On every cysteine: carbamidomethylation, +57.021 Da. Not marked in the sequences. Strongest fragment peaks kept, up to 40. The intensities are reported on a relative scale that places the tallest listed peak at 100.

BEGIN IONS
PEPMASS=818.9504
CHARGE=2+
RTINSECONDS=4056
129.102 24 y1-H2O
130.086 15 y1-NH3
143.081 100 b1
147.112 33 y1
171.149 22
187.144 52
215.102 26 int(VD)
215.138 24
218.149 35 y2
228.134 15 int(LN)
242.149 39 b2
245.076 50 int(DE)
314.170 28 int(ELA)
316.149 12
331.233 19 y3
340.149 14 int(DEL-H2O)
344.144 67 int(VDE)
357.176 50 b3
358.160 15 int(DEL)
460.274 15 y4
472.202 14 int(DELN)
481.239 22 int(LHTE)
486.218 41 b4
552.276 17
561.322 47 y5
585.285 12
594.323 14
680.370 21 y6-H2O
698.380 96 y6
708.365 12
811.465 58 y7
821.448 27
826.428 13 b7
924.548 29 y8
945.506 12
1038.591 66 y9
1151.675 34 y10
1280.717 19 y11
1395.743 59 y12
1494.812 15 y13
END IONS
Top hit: (carb)-VVDELNLLHTELAK 99%
PTMs: carbamylation on the N-terminus; Theoretical neutral mass: 1635.8832 Da; Error: +1.9 ppm; Explained intensity: 84%; Backbone bonds with an ion: 13 of 13; From protein: DCC-interacting protein 13-beta (APPL2, Q8NEU8); Protein positions: 92-105; Protein's organism: Homo sapiens; Residues the ladder does not order: none

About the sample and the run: In terms of species, the sample is from Homo sapiens. Sample details: clinical group: histologically normal; time: fetal; material: testis; extract: basic reversed-phase peptide fractionation; method: basic reversed-phase fractionation, LTQ Orbitrap Elite; fraction: 10. Enzyme used for proteolysis: trypsin. Peptide fragmentation: HCD.